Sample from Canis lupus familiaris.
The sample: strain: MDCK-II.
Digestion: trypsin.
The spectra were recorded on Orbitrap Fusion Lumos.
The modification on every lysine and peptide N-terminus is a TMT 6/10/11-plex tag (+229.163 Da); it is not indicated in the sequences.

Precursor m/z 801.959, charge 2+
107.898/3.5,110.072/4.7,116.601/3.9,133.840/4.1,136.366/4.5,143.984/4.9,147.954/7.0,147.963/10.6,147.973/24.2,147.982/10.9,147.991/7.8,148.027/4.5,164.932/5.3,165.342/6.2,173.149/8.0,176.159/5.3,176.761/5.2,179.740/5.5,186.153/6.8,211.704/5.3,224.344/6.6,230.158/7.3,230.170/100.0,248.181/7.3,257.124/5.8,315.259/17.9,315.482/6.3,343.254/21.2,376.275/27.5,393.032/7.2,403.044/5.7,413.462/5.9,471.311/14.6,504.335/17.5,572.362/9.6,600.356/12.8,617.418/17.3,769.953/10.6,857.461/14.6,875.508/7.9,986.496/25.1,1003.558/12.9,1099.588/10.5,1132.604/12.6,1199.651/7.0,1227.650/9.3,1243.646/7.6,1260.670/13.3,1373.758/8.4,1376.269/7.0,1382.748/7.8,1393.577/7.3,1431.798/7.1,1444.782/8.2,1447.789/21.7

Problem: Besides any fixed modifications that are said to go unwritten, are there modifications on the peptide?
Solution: No, none.

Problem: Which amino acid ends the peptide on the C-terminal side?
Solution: That is lysine (K).

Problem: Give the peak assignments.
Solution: 230.170 = whole tag | 376.275 = y1 | 986.496 = b7 | 343.254 = b1 | 315.259 = a1 | 504.335 = y2 | 617.418 = y3 | 471.311 = b2 | 857.461 = b6 | 1260.670 = y9 | 1003.558 = y7 | 600.356 = b3 | 1132.604 = y8 | 1099.588 = b8 | 572.362 = a3 | 1227.650 = b9 | 875.508 = y5 | 1243.646 = y9-NH3 | 1199.651 = a9

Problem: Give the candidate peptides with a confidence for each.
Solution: {"IQEGAEELQK": "high"}

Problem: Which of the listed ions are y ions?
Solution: y1, y2, y3, y5, y7, y8 and y9.

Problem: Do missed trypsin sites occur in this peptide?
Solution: None were missed.

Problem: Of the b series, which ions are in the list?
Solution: b1, b2, b3, b6, b7, b8 and b9.